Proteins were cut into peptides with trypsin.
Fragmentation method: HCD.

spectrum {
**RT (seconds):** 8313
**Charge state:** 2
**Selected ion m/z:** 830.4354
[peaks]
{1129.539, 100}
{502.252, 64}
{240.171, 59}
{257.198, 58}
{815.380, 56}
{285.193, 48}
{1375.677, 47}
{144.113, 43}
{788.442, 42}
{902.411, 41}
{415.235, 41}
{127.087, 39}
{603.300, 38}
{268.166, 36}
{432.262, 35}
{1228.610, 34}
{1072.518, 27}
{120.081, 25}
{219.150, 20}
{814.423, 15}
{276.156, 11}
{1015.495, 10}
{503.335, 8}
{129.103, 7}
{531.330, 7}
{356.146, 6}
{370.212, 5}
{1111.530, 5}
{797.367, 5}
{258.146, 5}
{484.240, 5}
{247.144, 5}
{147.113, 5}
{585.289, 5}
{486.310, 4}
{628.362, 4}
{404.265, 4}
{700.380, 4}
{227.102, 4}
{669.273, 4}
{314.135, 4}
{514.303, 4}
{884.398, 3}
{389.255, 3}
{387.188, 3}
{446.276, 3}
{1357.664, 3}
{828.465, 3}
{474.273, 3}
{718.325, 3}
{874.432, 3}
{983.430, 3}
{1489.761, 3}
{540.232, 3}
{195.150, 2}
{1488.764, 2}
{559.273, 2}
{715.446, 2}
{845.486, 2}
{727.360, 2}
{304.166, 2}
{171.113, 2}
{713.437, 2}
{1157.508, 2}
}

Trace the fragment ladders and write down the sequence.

The precursor's neutral mass is 1658.856 Da, given m/z 830.4354 and charge 2+.

y series, C-terminal residue first, counted from water plus a proton (19.018):
y1 147.113: +128.095 = K
y2 276.156: +129.043 = E
y4 502.252: +226.096 = tentatively E + P, order unknown
y5 603.300: +101.048 = T
y6 718.325: +115.025 = D
y7 815.380: +97.055 = P
y8 902.411: +87.031 = S
y9 1015.495: +113.084 = L/I
y10 1072.518: +57.023 = G
y11 1129.539: +57.021 = G
y12 1228.610: +99.071 = V
y13 1375.677: +147.067 = F
y14 1488.764: +113.087 = L/I
Interval from the last y ion to the full peptide (MH+): 171.10 = K with the terminal +43.01

b series, reading in from the N-terminus, initial value a proton (1.007):
b2 285.193: +284.186 = tentatively K + R, order unknown
b3 432.262: +147.069 = F
b4 531.330: +99.068 = V
b? 845.486: +314.156 = tentatively K + W, or Q + W, order unknown

These steps get as far as [Carbamyl]-KLFVGGLSPDT(226.096 Da)EK, leaving the gaps open. L stands for leucine or isoleucine, which have the same mass.

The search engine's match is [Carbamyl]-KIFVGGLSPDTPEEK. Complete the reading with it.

PE weighs 226.095, for the gap of 226.096.
The whole peptide comes to 1658.852 Da, against 1658.856 measured.

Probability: 0.95
What each peak is:
mz,ion
147.113,y1
276.156,y2
502.252,y4
603.300,y5
718.325,y6
815.380,y7
902.411,y8
1015.495,y9
1072.518,y10
1129.539,y11
1228.610,y12
1375.677,y13
1488.764,y14
285.193,b2
432.262,b3
531.330,b4
845.486,b8
129.103,y1-H2O
258.146,y2-H2O
387.188,y3-H2O
484.240,y4-H2O
585.289,y5-H2O
797.367,y7-H2O
884.398,y8-H2O
1111.530,y11-H2O
1357.664,y13-H2O
268.166,b2-NH3
415.235,b3-NH3
514.303,b4-NH3
828.465,b8-NH3
144.113,a1
257.198,a2
404.265,a3
503.335,a4
171.113,internal GL
219.150,internal FV-CO
227.102,internal PE
247.144,internal FV
304.166,internal FVG
314.135,internal PDT
356.146,internal PEE
540.232,internal PDTPE
669.273,internal PDTPEE
120.081,F immonium
1489.761,y14 M+1